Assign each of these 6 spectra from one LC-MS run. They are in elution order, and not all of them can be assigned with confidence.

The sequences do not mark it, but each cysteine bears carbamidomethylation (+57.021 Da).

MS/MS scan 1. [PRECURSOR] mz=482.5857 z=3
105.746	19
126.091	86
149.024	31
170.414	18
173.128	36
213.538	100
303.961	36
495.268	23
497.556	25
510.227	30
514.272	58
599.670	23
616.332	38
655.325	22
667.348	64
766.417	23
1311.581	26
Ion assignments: {"imm(K(ac)-NH3)": 126.09, "y4": 510.23, "y6-CH4SO": 616.33, "b5": 667.35, "b6": 766.42}
Peptide candidates: {"RPQDK[Acetyl]VAVSEM[Oxidation]K": 0.90}
Matched intensity: 37%; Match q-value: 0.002

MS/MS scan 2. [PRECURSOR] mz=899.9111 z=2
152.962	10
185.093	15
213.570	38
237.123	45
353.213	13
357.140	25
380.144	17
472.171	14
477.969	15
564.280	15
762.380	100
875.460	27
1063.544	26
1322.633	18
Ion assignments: {"int. PS": 185.09, "a2": 237.12, "int. DPSG": 357.14, "b3": 380.14, "y4": 564.28, "y6": 762.38, "y7": 875.46, "y9": 1063.54, "y12": 1322.63}
Peptide candidates: {"TYDPSGDSTLPTCSK[Acetyl]K": 0.85}
Matched intensity: 76%; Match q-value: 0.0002

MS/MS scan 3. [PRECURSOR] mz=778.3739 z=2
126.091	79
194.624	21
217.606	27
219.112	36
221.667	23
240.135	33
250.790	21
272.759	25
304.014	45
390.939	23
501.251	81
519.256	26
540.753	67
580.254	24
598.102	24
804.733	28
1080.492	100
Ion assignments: {"imm(K(ac)-NH3)": 126.09, "b2": 219.11, "y4": 501.25, "b9-H2O^2": 519.26, "y9^2": 540.75, "int. PPCPQ": 580.25, "y9": 1080.49}
Peptide candidates: {"AFSK[Acetyl]PPCPQPPCK": 0.90}
Matched intensity: 61%; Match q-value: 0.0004

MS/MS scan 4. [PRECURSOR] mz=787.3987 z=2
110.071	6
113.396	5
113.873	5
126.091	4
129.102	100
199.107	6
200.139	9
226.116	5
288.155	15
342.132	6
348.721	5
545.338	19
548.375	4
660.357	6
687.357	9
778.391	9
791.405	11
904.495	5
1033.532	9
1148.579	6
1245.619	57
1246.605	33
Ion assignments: {"imm(K(ac)-NH3)": 126.09, "int. PDE": 342.13, "y4": 545.34, "y5": 660.36, "y11^2": 687.36, "precursor-H2O^2": 778.39, "y6": 791.41, "y7": 904.50, "y8": 1033.53, "y9": 1148.58, "y10": 1245.62}
Peptide candidates: {"EAKPDELMDSK[Acetyl]LR": 0.99}
Matched intensity: 42%; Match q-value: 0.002

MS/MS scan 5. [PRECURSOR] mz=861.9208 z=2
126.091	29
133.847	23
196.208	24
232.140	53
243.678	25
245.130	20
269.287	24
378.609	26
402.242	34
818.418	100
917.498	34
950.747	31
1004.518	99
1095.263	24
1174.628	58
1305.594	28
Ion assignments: {"imm(K(ac)-NH3)": 126.09, "y2": 232.14, "y4": 402.24, "y8": 818.42, "y9": 917.50, "y10": 1004.52, "y11": 1174.63}
Peptide candidates: {"IGSCMK[Acetyl]SVGEVMGIGR": 0.90}
Matched intensity: 64%; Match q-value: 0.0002

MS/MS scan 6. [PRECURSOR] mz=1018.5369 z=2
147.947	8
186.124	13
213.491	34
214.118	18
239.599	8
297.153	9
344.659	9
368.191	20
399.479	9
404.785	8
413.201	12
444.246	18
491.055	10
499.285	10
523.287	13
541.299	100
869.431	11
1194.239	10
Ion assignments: {"a2": 186.12, "b2": 214.12, "b3-H2O": 297.15, "b4-H2O": 368.19, "y4": 444.25, "b5": 499.29, "y5-H2O": 523.29, "y5": 541.30}
Peptide candidates: {"NVTAIQGPGGK[Acetyl]WMIPPEAK": 0.60}

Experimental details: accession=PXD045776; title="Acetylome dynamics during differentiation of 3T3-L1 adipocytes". The sample material stems from Mus musculus. The study follows how protein lysine acetylation changes during differentiation of mouse 3T3-L1 preadipocytes into mature adipocytes. Cells were sampled at the start of differentiation (day 0), an intermediate stage (day 5) and a terminal stage (day 10) in triplicate, and acetylated peptides were enriched and quantified label-free. Sample details: strain: 3T3-L1; material: differentiating adipocyte cells; extract: acetyl-lysine peptide immunoaffinity enrichment. The protease here was trypsin. Spectra were acquired on Q Exactive HF.